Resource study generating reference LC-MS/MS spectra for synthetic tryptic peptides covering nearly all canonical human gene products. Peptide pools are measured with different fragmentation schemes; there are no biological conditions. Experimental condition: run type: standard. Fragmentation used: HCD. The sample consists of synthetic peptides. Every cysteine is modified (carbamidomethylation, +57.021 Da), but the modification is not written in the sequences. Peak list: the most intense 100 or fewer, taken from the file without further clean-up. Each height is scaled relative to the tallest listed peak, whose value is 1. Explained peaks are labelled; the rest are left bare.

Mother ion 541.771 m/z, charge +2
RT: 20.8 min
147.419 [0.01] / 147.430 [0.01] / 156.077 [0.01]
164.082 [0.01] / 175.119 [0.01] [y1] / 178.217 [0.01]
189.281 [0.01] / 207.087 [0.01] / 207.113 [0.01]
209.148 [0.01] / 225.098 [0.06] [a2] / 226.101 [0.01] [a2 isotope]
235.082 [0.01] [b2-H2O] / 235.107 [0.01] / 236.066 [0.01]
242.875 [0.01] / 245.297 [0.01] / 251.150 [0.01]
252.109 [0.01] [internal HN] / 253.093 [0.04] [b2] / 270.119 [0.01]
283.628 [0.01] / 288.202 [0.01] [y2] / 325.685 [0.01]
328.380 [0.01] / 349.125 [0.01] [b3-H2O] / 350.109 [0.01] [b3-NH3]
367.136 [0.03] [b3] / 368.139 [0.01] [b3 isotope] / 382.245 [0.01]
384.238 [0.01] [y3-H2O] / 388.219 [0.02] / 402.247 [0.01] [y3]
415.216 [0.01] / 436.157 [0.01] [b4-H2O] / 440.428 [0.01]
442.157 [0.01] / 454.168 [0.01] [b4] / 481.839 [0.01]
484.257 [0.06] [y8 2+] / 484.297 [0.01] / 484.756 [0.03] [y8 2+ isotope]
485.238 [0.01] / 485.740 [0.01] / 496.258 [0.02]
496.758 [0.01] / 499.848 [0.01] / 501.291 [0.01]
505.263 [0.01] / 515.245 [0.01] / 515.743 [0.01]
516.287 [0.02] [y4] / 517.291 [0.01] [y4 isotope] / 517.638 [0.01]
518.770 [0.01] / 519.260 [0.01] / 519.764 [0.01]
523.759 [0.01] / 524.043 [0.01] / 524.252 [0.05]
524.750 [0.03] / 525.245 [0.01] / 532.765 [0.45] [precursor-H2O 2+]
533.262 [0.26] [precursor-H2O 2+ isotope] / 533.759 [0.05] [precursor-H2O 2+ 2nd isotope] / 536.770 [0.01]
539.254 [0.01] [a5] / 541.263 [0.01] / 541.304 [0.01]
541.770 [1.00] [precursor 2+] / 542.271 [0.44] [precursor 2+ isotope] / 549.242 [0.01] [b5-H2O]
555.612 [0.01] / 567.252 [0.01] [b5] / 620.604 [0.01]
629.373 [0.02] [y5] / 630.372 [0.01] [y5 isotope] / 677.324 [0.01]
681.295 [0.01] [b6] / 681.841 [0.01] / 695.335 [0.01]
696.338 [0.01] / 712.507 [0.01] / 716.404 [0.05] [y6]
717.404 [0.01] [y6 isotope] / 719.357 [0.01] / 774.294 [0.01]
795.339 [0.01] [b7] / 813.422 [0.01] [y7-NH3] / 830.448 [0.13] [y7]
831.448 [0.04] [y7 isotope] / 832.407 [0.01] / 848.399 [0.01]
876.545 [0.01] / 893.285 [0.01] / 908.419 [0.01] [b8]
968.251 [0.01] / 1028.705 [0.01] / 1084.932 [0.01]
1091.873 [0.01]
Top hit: DHNSLNNLR
Certainty: near certain, 99%
Modified residues: none
Chemical formula: C43H71N17O16
Matched intensity: 89%
Order taken from the database: none